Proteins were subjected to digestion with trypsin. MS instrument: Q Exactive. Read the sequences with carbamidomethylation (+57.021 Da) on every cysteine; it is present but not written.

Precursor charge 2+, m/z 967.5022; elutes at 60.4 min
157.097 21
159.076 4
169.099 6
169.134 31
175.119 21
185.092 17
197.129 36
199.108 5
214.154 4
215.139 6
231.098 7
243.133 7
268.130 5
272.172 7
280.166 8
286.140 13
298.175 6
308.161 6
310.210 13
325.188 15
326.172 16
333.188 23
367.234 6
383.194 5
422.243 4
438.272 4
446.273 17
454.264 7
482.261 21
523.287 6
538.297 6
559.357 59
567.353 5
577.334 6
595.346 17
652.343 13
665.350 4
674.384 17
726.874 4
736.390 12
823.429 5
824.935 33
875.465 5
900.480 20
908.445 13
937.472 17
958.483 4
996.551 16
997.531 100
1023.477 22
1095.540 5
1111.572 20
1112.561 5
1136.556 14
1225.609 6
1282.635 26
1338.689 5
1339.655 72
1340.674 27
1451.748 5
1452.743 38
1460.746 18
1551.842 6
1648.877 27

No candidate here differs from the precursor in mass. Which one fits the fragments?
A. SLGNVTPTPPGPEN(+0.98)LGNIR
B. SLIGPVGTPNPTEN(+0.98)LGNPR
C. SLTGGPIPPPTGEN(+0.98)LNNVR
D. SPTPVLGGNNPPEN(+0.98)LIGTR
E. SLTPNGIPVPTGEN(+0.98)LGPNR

SPTPVLGGNNPPEN(+0.98)LIGTR, labeled D. How many b and y ions does each candidate match? 1 for A, 3 for B, 1 for C, 23 for D and 1 for E.

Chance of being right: 99%
Peak labels:
y1: 175.119
y3: 333.188
y4: 446.273
y5: 559.357
y6: 674.384
y8: 900.480
y9: 997.531
y10: 1111.572
y11: 1225.609
y12: 1282.635
y13: 1339.655
y14: 1452.743
y14^2+: 726.874
y16: 1648.877
y16^2+: 824.935
y17^2+: 875.465
b2: 185.092
b3: 286.140
b4: 383.194
b5: 482.261
b6: 595.346
b9: 823.429
b10: 937.472
b3-18: 268.130
b6-18: 577.334
a2: 157.097
a5: 454.264
a6: 567.353
internal-GT: 159.076
internal-PV-28: 169.134
internal-PV: 197.129
internal-PT: 199.108
internal-TPV-18: 280.166
internal-TPV: 298.175
internal-PVL: 310.210
internal-PVLG: 367.234
internal-PVLGGN: 538.297
internal-PPEN(+0.98)LI: 665.350